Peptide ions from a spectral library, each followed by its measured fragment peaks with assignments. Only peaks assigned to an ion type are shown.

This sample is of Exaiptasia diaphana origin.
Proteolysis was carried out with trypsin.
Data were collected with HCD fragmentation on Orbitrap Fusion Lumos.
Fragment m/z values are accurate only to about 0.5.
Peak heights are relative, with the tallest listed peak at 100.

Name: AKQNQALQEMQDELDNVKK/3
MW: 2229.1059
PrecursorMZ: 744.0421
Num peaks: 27
129.2 100 y1-H2O
147.1 31 y1
200.1 23 b2
258.2 24 y2-NH3
275.2 35 y2
328.3 16 b3
425.3 21 b4-NH3
442.2 30 b4
488.3 25 y4
570.4 23 b5
603.4 24 y5
716.5 28 y6
726.5 19 a7
737.4 19 b7-NH3
754.5 34 b7
755.4 17 b7 isotope
845.5 26 y7
846.4 17 y7 isotope
882.6 14 b8
960.5 58 y8
961.5 31 y8 isotope
1011.6 25 b9
1012.6 14 b9 isotope
1088.6 28 y9
1089.6 20 y9 isotope
1219.7 29 y10
1220.7 18 y10 isotope
Reliability: near certain, 99%

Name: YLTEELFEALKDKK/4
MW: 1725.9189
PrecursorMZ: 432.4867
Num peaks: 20
120.2 100 imm. F
129.2 45 y1-H2O
136.1 39 imm. Y
147.0 24 y1
249.2 59 a2
258.2 8 y2-NH3
275.2 37 y2
277.2 48 b2
360.2 26 b3-H2O
372.2 14 y3-H2O
378.3 13 b3
390.2 16 y3
489.7 46 y8++
507.3 10 b4
518.4 14 y4
618.3 9 b5-H2O
631.5 14 y5
702.5 30 y6
703.4 14 y6 isotope
831.6 14 y7
Reliability: near certain, 99%